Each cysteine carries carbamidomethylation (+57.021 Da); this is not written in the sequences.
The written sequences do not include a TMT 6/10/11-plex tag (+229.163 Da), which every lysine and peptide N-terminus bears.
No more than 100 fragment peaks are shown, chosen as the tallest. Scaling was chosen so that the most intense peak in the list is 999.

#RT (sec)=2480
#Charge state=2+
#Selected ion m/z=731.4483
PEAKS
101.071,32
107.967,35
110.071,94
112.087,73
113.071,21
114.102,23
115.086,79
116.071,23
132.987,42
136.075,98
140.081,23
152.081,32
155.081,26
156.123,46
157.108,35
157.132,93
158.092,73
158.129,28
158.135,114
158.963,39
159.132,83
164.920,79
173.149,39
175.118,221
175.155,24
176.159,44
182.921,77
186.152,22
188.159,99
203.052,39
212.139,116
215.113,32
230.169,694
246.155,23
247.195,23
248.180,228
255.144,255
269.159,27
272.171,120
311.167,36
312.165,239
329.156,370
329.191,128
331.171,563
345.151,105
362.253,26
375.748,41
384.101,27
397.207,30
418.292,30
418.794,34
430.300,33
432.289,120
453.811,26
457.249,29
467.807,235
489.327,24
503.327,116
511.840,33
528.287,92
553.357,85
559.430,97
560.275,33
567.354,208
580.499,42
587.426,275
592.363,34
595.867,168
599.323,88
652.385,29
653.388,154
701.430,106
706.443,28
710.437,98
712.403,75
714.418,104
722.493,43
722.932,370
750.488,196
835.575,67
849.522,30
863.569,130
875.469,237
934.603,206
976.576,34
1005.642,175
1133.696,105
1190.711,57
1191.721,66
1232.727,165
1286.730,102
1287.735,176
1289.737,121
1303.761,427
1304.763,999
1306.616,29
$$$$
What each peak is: 175.118 -> y1 +R; 272.171 -> y2 +P; 329.191 -> y3 +G; 457.249 -> y4 +Q; 528.287 -> y5 +A; 599.323 -> y6 +A; 712.403 -> y7 +I; 875.469 -> y8 +Y; 587.426 -> b1 +K; 750.488 -> b2 +Y; 863.569 -> b3 +I; 934.603 -> b4 +A; 467.807 -> b4(2+); 1005.642 -> b5 +A; 503.327 -> b5(2+); 1133.696 -> b6 +Q; 567.354 -> b6(2+); 1190.711 -> b7 +G; 595.867 -> b7(2+); 157.108 -> y1-H2O; 158.092 -> y1-NH3; 255.144 -> y2-NH3; 312.165 -> y3-NH3; 559.430 -> a1; 722.493 -> a2; 835.575 -> a3; 722.932 -> precursor-NH3(2+); 101.071 -> imm Q; 112.087 -> imm R-NH3; 136.075 -> imm Y; 230.169 -> tag ion; 1191.721 -> b7+i
Proposed peptide: KYIAAQGPR (99%)
Mods: only the fixed ones; Molecular formula: C61[13C]8H114N16[15N]2O16; Mass error: -3.3 ppm; Bond coverage: 8 of 8; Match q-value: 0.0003; Protein: Receptor-type tyrosine-protein phosphatase C (Ptprc, P06800); Precursor neutral mass: 1460.882 Da

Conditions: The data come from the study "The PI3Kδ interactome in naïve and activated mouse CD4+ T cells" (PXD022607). Organism: Mus musculus. Streptavidin pull-down of p110δ-AviTag or control from lysates; in-gel trypsin digestion; TMT10plex labelling; high-pH reversed-phase fractionation; nLC-MS/MS on Q Exactive Plus with HCD. Recorded for this sample: material: CD4+ T cell blasts; extract: streptavidin affinity purification; mixed: p110δ-AviTag vs control pull-down, unstimulated vs TCR-stimulated. The digesting enzyme was trypsin. Measured on Q Exactive Plus (HCD).